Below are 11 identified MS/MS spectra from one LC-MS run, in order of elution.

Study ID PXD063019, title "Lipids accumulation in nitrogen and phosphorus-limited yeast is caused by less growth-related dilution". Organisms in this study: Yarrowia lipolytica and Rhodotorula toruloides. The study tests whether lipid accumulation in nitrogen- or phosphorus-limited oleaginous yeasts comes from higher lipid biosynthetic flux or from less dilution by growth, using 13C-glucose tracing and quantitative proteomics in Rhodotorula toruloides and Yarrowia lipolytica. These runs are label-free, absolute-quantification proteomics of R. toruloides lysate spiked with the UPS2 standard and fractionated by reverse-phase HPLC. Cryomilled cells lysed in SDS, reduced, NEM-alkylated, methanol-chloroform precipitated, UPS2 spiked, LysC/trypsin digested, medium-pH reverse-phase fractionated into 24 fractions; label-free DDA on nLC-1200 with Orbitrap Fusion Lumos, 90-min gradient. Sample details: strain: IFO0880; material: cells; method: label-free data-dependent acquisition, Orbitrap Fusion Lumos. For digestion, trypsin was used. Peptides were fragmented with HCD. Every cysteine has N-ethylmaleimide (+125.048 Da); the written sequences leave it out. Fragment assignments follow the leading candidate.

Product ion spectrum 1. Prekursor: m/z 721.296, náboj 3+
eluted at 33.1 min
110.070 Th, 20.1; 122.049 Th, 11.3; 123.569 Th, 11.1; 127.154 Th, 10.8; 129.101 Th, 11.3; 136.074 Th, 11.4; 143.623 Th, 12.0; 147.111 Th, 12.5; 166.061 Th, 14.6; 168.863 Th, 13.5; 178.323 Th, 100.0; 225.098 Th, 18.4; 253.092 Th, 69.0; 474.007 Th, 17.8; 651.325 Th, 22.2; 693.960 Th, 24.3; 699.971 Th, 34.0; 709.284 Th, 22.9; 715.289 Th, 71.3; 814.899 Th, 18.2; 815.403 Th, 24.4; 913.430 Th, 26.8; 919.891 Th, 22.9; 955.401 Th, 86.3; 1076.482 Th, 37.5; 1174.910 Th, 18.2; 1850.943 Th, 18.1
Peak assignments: y1 +K 147.111, y9 913.430, y10 +Y 1076.482, y16²⁺ 919.891, y17²⁺ +A 955.401, b2 +DH 253.092, y1-H2O 129.101, a2 225.098, precursor-H2O³⁺ 715.289, imm(H) 110.070, imm(Y) 136.074
Candidate: DHADFM[+15.9949]DHTYGEYSTTGAK - probable, 90%
Share of listed intensity explained: 51% | Cleavages seen: 5 of 18 | Observed mass: 2160.866 Da

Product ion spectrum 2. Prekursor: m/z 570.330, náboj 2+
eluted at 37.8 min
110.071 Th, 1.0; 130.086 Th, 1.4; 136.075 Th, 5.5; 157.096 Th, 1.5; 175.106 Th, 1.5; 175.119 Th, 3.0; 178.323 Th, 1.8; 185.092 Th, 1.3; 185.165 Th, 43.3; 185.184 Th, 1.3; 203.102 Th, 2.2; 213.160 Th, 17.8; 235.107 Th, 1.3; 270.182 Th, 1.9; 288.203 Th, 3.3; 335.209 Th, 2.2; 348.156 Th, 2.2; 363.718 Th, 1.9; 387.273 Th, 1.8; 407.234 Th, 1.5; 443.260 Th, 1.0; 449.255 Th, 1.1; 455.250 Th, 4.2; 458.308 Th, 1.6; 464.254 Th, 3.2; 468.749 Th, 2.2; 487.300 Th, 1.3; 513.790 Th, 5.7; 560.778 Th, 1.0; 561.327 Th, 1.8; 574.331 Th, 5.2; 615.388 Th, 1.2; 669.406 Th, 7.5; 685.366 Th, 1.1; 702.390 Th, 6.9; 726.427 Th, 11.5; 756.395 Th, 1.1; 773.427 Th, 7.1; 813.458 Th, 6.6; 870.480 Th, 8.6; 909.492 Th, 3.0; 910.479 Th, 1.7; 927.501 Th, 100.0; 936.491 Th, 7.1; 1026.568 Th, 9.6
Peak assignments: y1 +R 175.119, y2 +I 288.203, y3 +V 387.273, y4 +A 458.308, y6 +PN 669.406, y6²⁺ 335.209, y7 +G 726.427, y7²⁺ 363.718, y8 +S 813.458, y8²⁺ 407.234, y9 +G 870.480, y10 +G 927.501, y10²⁺ 464.254, y11 +V 1026.568, y11²⁺ 513.790, b2 +IV 213.160, b3 +G 270.182, y10-H2O 909.492, y10-NH3 910.479, y10-H2O²⁺ 455.250, a2 185.165, precursor-H2O²⁺ 561.327, internal-VG 157.096
Candidate: IVGGSGPNAVIR - secure, 99%
Share of listed intensity explained: 81% | Cleavages seen: 10 of 11 | Observed mass: 1138.645 Da

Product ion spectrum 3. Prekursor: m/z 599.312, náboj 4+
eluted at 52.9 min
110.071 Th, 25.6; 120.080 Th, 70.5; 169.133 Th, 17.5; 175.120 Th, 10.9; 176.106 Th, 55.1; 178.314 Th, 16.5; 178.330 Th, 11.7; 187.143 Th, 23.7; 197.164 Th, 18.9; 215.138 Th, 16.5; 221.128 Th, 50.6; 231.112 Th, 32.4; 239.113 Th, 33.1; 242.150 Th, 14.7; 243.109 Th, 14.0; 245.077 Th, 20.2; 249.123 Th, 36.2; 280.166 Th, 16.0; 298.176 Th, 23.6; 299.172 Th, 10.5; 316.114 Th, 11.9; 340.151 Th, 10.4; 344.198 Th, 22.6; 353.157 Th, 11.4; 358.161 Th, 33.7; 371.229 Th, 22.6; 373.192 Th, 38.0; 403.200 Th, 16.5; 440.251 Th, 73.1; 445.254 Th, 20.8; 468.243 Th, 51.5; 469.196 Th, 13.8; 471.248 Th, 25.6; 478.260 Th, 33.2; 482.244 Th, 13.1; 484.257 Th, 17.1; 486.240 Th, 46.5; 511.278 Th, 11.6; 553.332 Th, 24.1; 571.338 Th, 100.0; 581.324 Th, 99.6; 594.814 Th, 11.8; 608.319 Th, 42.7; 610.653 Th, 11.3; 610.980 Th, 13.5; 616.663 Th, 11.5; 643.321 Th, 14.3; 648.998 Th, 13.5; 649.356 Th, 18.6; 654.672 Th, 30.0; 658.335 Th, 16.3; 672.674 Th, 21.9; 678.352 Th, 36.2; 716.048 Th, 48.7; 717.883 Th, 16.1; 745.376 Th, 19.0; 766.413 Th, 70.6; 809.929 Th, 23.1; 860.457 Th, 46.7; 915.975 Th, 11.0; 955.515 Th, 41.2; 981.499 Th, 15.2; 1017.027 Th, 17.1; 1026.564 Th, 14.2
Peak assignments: y1 +R 175.120, y4 +AAQ 445.254, y5 +Y 608.319, y6 +H 745.376, y6²⁺ 373.192, y8 +PL 955.515, y8²⁺ 478.260, y12²⁺ 649.356, y13²⁺ +H 717.883, y14²⁺ +P 766.413, y14³⁺ 511.278, y15²⁺ +S 809.929, y16²⁺ +T 860.457, y17³⁺ +Q 616.663, y18²⁺ +N 981.499, y18³⁺ 654.672, y19²⁺ +A 1017.027, y19³⁺ 678.352, y20³⁺ +L 716.048, b2 +FT 249.123, y17-NH3²⁺ 915.975, b2-H2O 231.112, b3-H2O 344.198, a2 221.128, precursor-H2O⁴⁺ 594.814, internal-TL-CO 187.143, internal-TL 215.138, internal-HT 239.113, internal-GLA 242.150, internal-NQ 243.109, internal-LAN 299.172, imm(H) 110.071, imm(F) 120.080
Candidate: FTLANQTSPHTGLAPLHYAAQR - secure, 99%
Share of listed intensity explained: 52% | Cleavages seen: 14 of 21 | Observed mass: 2393.219 Da

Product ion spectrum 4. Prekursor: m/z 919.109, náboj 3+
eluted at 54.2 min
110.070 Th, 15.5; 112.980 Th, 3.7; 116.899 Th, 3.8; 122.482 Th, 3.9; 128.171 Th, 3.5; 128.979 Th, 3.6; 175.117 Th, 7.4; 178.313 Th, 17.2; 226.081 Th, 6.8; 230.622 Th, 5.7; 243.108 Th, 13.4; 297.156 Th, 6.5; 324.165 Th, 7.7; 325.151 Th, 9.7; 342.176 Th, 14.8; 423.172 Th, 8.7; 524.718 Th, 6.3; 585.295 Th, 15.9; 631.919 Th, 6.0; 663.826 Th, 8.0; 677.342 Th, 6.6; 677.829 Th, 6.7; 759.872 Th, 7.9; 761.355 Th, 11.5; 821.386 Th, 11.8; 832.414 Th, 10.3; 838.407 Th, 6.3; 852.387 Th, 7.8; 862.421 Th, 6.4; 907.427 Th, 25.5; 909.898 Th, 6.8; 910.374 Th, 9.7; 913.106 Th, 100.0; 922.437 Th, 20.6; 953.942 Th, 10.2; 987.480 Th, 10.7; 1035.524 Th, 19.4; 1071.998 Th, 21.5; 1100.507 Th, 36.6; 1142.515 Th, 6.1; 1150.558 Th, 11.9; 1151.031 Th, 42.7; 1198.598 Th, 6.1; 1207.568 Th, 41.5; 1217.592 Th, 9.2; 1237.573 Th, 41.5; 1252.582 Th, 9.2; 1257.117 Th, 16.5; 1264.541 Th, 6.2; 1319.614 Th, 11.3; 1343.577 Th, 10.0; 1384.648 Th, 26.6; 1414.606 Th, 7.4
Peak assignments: y1 +R 175.117, y6 821.386, y7 +T 922.437, y8 +L 1035.524, y9 +D 1150.558, y10 +S 1237.573, y11 +F 1384.648, y12²⁺ +H 761.355, y15²⁺ +EQQ 953.942, y17²⁺ +HV 1071.998, y18²⁺ +G 1100.507, y19²⁺ +T 1151.031, y20²⁺ +L 1207.568, y21²⁺ +V 1257.117, y21³⁺ 838.407, b2 +QN 243.108, b3 +V 342.176, b13²⁺ 759.872, y19-NH3²⁺ 1142.515, b2-NH3 226.081, b3-H2O 324.165, b3-NH3 325.151, b11-NH3 1217.592, b12-H2O²⁺ 677.342, b12-NH3²⁺ 677.829, b15-NH3²⁺ 852.387, precursor-H2O³⁺ 913.106, imm(H) 110.070
Candidate: QNVLTGHVEQQHFSDLTFNEQQR - secure, 99%
Share of listed intensity explained: 72% | Cleavages seen: 14 of 22 | Observed mass: 2754.305 Da

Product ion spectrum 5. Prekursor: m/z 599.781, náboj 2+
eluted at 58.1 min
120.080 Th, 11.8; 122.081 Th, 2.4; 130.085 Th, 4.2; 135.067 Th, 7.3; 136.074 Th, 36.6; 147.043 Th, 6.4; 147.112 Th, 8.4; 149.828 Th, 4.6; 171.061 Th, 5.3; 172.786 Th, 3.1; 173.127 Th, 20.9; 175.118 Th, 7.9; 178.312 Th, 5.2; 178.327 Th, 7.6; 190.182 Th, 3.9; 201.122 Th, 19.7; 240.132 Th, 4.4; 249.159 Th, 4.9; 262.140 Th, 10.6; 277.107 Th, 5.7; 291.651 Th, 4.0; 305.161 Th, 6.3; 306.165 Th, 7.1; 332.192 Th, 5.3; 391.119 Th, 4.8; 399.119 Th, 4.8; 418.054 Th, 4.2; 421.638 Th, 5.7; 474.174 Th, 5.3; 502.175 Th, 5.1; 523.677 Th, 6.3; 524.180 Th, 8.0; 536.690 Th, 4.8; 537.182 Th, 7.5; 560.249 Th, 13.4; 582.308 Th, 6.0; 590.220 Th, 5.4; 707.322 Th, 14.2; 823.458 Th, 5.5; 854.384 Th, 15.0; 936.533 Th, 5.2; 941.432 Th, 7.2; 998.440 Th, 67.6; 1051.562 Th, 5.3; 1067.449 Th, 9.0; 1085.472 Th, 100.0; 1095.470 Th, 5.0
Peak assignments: y1 +K 147.112, y3 +GQ 332.192, y4 +C 560.249, y5 +F 707.322, y6 +F 854.384, y8 +GS 998.440, y9 +S 1085.472, b2 +IS 201.122, y1-NH3 130.085, y9-H2O 1067.449, b3-H2O 240.132, a2 173.127, imm(F) 120.080
Candidate: ISGSFFCGQK - secure, 99%
Share of listed intensity explained: 57% | Cleavages seen: 7 of 9 | Observed mass: 1197.547 Da

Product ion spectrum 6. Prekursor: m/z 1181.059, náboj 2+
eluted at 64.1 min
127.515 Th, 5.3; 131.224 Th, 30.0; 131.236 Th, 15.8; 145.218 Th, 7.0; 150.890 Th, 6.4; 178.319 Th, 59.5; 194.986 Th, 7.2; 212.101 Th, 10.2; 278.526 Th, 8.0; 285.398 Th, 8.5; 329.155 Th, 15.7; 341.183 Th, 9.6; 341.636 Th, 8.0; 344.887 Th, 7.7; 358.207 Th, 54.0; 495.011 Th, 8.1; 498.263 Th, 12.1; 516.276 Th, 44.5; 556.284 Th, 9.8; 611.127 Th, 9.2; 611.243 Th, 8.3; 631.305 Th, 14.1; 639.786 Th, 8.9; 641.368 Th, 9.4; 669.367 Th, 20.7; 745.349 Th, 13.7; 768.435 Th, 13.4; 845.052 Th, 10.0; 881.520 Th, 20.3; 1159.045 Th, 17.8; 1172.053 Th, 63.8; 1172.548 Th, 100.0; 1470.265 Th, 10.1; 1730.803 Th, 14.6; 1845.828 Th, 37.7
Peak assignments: y3 +PNK 358.207, y5 +GT 516.276, y6 +D 631.305, y7 +N 745.349, b3 +RGD 329.155, b5 +NI 556.284, b6 +I 669.367, b7 +V 768.435, b8 +I 881.520, b14 1730.803, b15 +D 1845.828, y3-NH3 341.183, y5-H2O 498.263, a6 641.368, precursor-H2O²⁺ 1172.053, precursor-NH3²⁺ 1172.548, internal-PN 212.101
Candidate: RGDNIIVICETYNNDGTPNK - probable, 90%
Share of listed intensity explained: 66% | Cleavages seen: 9 of 19 | Observed mass: 2360.103 Da

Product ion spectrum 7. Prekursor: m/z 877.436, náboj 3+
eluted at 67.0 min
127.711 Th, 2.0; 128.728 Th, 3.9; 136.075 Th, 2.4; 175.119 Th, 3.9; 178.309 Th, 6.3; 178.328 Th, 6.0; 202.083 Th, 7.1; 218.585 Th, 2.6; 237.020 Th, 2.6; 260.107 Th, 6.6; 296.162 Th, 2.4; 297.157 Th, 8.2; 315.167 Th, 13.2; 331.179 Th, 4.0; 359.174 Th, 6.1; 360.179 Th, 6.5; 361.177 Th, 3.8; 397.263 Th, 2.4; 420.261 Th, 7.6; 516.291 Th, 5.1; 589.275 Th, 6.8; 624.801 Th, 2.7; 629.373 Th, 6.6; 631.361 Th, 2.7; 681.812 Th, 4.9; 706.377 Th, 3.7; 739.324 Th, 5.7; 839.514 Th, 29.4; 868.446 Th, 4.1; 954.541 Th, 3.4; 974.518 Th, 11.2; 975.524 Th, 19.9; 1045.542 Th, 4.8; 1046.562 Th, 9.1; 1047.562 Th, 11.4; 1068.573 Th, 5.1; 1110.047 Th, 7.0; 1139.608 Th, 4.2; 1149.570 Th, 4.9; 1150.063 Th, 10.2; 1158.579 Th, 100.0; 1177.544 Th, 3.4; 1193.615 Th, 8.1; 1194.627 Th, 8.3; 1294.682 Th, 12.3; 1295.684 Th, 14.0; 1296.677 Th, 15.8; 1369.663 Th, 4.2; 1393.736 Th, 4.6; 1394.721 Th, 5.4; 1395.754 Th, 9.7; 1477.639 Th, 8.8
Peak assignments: y1 +R 175.119, y4 +NQV 516.291, y5 +L 629.373, y7 +PI 839.514, y7²⁺ 420.261, y8 +D 954.541, y9 +N 1068.573, y10 +A 1139.608, y12 +DD 1369.663, y20²⁺ 1110.047, y21²⁺ +P 1158.579, b2 +NS 202.083, b3 +L 315.167, y21-H2O²⁺ 1149.570, y21-NH3²⁺ 1150.063, b3-H2O 297.157, internal-PPVVTH 631.361
Candidate: NSLPPVVTHNMADDANDPILNQVR - probable, 90%
Share of listed intensity explained: 49% | Cleavages seen: 11 of 23 | Observed mass: 2629.286 Da

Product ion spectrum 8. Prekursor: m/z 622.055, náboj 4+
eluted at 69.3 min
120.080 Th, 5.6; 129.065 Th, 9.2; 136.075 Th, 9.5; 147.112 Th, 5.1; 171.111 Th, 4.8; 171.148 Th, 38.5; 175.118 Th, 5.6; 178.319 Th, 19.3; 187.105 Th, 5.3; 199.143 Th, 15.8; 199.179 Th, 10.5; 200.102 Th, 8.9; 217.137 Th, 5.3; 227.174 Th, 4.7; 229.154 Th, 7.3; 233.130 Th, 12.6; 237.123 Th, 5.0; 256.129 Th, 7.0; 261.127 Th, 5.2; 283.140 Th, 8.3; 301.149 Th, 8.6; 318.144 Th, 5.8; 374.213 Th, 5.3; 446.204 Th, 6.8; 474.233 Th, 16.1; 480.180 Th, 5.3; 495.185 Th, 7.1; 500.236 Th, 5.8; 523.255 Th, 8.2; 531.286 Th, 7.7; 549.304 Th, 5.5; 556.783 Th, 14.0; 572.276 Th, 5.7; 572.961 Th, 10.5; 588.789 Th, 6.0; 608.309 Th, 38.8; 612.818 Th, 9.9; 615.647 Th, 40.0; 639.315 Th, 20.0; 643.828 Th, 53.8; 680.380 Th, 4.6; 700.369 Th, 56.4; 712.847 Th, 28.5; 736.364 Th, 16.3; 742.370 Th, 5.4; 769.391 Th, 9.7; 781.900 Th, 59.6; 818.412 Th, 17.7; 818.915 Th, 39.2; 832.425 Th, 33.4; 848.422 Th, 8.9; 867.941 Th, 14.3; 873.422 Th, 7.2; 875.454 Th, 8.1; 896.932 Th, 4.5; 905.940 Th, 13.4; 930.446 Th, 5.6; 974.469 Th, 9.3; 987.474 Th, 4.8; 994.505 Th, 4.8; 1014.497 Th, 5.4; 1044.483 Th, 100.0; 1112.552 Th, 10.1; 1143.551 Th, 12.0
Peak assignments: y1 +R 175.118, y9²⁺ 531.286, y10²⁺ +D 588.789, y11²⁺ +T 639.315, y12²⁺ +F 712.847, y13²⁺ +L 769.391, y15²⁺ +GT 848.422, y16²⁺ +D 905.940, y20³⁺ 742.370, b2 +M[+15.9949]I 261.127, b3 +L 374.213, y16-H2O²⁺ 896.932, a2 233.130, imm(F) 120.080
Candidate: M[+15.9949]ILSDVDGTLFTDAHELHPTTR - probable, 90%
Share of listed intensity explained: 15% | Cleavages seen: 10 of 21 | Observed mass: 2484.191 Da

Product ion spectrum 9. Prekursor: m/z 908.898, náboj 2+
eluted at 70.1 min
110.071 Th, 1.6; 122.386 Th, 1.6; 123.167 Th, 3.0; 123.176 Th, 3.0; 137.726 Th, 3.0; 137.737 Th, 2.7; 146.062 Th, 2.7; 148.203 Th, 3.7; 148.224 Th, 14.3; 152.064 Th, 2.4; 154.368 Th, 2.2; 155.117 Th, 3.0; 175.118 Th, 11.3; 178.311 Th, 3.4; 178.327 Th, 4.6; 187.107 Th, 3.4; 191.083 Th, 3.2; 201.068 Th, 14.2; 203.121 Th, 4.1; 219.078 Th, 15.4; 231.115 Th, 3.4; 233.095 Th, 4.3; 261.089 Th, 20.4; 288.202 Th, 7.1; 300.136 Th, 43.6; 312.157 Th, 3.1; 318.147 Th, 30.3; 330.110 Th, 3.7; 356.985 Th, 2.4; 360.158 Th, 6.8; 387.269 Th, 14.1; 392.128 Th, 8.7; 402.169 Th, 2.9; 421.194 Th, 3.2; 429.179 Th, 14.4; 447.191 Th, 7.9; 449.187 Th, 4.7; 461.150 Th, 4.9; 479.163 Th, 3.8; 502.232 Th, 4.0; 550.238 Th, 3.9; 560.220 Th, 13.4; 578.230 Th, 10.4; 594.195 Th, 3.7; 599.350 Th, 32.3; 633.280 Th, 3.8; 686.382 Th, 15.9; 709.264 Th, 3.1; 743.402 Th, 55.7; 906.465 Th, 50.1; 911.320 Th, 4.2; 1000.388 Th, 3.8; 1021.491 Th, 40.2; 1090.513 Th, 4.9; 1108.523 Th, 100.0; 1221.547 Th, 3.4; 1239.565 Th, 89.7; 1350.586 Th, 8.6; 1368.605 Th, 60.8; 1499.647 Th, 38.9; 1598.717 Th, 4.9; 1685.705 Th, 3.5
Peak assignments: y1 +R 175.118, y2 +L 288.202, y3 +V 387.269, y5 +PD 599.350, y6 +S 686.382, y7 +G 743.402, y8 +Y 906.465, y9 +D 1021.491, y10 +S 1108.523, y11 +M 1239.565, y12 +E 1368.605, y13 +M 1499.647, y14 +V 1598.717, b2 +MS 219.078, b3 +V 318.147, b4 +M 449.187, b5 +E 578.230, b6 +M 709.264, b8 +SD 911.320, y10-H2O 1090.513, y11-H2O 1221.547, y12-H2O 1350.586, b2-H2O 201.068, b3-H2O 300.136, b5-H2O 560.220, a2 191.083, a4 421.194, a5 550.238, internal-SV 187.107, internal-VM-CO 203.121, internal-VM 231.115, internal-ME-CO 233.095, internal-ME 261.089, internal-PDV 312.157, internal-VME 360.158, internal-MEM 392.128, internal-SVME 447.191, internal-MEMS 479.163
Candidate: MSVMEMSDYGSPDVLR - secure, 99%
Share of listed intensity explained: 88% | Cleavages seen: 13 of 15 | Observed mass: 1815.781 Da

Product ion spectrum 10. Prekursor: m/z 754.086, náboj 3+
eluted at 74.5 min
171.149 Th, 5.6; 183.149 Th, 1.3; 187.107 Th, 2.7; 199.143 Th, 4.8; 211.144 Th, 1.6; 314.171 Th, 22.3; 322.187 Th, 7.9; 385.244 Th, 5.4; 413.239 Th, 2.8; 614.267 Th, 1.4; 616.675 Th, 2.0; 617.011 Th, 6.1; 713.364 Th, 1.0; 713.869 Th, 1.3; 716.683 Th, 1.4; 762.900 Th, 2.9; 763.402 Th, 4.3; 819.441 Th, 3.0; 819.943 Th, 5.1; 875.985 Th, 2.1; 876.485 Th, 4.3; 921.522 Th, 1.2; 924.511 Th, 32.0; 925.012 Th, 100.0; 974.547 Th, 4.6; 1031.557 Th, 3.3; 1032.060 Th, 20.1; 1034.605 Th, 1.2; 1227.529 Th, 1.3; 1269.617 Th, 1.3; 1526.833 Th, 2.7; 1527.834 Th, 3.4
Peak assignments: y2 +FR 322.187, y12 1269.617, y13²⁺ +R 713.364, y14²⁺ +V 762.900, y15²⁺ +I 819.441, y16²⁺ +L 875.985, y17²⁺ +P 924.511, y19²⁺ +DV 1031.557, b2 +VV 199.143, b3 +D 314.171, b4 +V 413.239, a2 171.149, a4 385.244, y13²⁺ iso1 713.869, y14²⁺ iso1 763.402, y15²⁺ iso1 819.943, y16²⁺ iso1 876.485
Candidate: VVDVPLIVRPPSPAANTPDFR - probable, 90%
Share of listed intensity explained: 42% | Cleavages seen: 9 of 20 | Observed mass: 2259.236 Da

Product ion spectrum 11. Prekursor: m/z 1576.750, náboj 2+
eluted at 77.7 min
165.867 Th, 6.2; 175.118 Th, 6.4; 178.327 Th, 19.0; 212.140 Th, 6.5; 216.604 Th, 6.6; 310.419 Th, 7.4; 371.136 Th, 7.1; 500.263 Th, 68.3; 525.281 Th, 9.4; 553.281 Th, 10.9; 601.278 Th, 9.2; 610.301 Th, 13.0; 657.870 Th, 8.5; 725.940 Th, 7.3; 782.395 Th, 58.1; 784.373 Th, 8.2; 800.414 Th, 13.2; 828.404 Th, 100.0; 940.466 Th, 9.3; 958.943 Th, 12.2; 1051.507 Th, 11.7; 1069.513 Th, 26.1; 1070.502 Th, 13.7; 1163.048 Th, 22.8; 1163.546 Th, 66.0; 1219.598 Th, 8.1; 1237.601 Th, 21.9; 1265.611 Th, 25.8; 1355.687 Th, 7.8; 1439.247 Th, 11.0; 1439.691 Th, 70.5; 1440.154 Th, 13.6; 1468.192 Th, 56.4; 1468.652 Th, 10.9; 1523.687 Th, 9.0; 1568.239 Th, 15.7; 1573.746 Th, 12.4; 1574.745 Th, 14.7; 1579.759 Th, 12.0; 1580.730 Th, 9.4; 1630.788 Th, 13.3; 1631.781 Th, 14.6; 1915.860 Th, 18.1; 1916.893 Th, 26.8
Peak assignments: y1 +R 175.118, y4 +PPM 500.263, y8 782.395, y10 +GT 940.466, y13 +PPM 1265.611, y17 1573.746, y18 +G 1630.788, y26²⁺ 1163.048, y27²⁺ +L 1219.598, b6 601.278, b9 +GGL 828.404, b12 +PGS 1069.513, b14 +PA 1237.601, b12-H2O 1051.507, a9 800.414, precursor-NH3²⁺ 1568.239, internal-PPMGGL 553.281, y17 iso1 1574.745, y18 iso1 1631.781
Candidate: FAGPPMGGLPGSPAPGMGPPGGPPMGTPGGAPPMR - probable, 90%
Share of listed intensity explained: 51% | Cleavages seen: 12 of 34 | Observed mass: 3151.485 Da